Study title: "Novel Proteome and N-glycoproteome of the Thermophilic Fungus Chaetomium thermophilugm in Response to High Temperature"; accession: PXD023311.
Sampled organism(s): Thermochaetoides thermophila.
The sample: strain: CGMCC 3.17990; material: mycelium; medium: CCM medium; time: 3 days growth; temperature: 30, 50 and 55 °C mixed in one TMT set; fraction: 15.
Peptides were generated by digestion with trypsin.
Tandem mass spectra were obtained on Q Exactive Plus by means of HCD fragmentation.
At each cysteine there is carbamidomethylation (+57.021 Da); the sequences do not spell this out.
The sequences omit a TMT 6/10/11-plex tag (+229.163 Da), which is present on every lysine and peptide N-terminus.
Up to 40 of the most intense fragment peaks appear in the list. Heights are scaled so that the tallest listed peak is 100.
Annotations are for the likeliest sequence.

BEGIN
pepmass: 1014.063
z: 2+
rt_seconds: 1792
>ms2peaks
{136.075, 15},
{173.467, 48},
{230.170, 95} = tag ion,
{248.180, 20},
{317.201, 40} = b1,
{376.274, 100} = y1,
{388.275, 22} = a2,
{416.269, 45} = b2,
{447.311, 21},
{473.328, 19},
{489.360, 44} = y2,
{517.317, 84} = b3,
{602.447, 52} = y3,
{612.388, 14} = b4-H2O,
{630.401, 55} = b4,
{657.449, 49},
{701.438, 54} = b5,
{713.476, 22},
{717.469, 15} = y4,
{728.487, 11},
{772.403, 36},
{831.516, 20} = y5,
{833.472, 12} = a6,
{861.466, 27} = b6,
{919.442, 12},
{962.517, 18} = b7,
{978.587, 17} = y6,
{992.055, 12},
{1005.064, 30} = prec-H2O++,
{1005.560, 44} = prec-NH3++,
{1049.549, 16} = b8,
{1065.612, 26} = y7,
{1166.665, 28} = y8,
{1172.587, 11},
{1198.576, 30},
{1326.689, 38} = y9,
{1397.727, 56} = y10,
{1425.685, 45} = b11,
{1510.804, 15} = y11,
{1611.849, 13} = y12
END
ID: SVTIACTSFNDILK (99%)
Molecular formula: C84[13C]8H153N19[15N]2O27S | Matched intensity: 77% | Cleavages seen: 13 of 13 | Observed mass: 2026.111 Da